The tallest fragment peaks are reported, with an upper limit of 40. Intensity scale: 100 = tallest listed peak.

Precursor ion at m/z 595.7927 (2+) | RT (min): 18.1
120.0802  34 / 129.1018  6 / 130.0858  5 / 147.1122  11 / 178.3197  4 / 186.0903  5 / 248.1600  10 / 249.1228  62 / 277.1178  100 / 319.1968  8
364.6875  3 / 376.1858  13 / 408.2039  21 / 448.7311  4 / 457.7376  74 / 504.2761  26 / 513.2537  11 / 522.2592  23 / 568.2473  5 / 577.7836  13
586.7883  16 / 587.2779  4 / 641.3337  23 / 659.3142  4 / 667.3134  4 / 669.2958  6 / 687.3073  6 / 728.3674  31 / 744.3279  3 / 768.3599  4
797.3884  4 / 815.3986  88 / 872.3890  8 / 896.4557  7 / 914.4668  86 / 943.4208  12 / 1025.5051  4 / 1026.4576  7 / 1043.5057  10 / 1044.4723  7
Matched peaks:
m/z 277.1178: b2
m/z 815.3986: y8
m/z 914.4668: y9
m/z 457.7376: y9^2
m/z 249.1228: a2
m/z 120.0802: imm. F
m/z 728.3674: y7
m/z 504.2761: y5
m/z 641.3337: y6
m/z 522.2592: y10^2
m/z 408.2039: y8^2
m/z 586.7883: parent-18^2
m/z 376.1858: b3
m/z 943.4208: b9
m/z 513.2537: y10-18^2
m/z 147.1122: y1
m/z 248.1600: y2
m/z 1043.5057: y10
m/z 872.3890: b8
m/z 319.1968: y3
m/z 1026.4576: b10-18
m/z 896.4557: y9-18
m/z 1044.4723: b10
m/z 129.1018: y1-18
m/z 669.2958: b6-18
m/z 687.3073: b6
m/z 130.0858: y1-17
m/z 797.3884: y8-18
m/z 587.2779: parent-17^2
m/z 1025.5051: y10-18
m/z 448.7311: y9-18^2
m/z 659.3142: a6
m/z 364.6875: y7^2
m/z 744.3279: b7
Peptide call: FEVSSHGQATK
P(correct): 0.99
Runners-up: n/a
Elemental formula: C51H79N15O18
Theoretical neutral mass: 1189.5728 Da
Precursor error: -1.6 ppm
Intensity explained: 96%
Bonds covered: 10 of 10
Observed mass: 1189.571 Da

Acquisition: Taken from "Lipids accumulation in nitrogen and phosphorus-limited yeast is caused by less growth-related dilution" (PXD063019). The study's record names Yarrowia lipolytica and Rhodotorula toruloides. Conditions of this sample: strain: IFO0880; material: cells; method: label-free data-dependent acquisition, Orbitrap Fusion Lumos. The digestion used trypsin. The technique used to fragment the peptides was HCD.